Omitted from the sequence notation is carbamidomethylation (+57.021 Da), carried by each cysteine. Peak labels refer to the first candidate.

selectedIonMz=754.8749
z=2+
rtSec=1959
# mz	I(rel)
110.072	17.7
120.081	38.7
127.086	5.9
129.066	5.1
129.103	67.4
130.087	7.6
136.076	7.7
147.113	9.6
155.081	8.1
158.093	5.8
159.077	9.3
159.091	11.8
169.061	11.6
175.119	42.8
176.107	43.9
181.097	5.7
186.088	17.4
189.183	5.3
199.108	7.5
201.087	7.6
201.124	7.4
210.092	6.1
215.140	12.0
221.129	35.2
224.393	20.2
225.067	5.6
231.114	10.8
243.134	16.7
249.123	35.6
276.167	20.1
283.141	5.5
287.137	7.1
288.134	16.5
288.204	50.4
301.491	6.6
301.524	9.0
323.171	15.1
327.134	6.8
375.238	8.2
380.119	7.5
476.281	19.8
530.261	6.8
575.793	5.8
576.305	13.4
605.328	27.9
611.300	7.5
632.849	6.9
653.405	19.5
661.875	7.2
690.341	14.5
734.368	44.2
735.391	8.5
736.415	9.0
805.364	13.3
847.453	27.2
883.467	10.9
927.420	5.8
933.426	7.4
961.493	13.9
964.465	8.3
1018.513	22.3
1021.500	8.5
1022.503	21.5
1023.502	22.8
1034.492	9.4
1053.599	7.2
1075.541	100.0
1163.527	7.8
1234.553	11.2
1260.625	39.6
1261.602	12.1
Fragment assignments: 120.081 [imm F]; 158.093 [y1-17]; 159.077 [TG internal]; 175.119 [y1]; 186.088 [GQ internal]; 201.124 [TV internal]; 215.140 [LE-28 internal]; 221.129 [a2]; 231.114 [b2-18]; 243.134 [LE internal]; 249.123 [b2]; 276.167 [y2]; 287.137 [TGQ internal]; 288.134 [b3-18]; 375.238 [y3]; 476.281 [y4]; 605.328 [y5]; 734.368 [y6]; 847.453 [y7]; 961.493 [y8]; 1018.513 [y9]; 1075.541 [y10]; 1260.625 [y12]
Top candidate: FTGQGGNLEETVTR
Probability: 0.99
Runners-up: none in contention
Monoisotopic mass: 1507.7267 Da | Bonds covered: 11 of 13 | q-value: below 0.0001 | From protein: Rne/Rng family ribonuclease (OGH68_11815, A0ABY6I5J3) | Taxon: Streptomyces peucetius | Precursor neutral mass: 1507.735 Da

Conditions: The sample is from Streptomyces peucetius subsp. caesius. The digest was prepared with trypsin. Acquisition details: instrument Q Exactive HF, fragmentation HCD.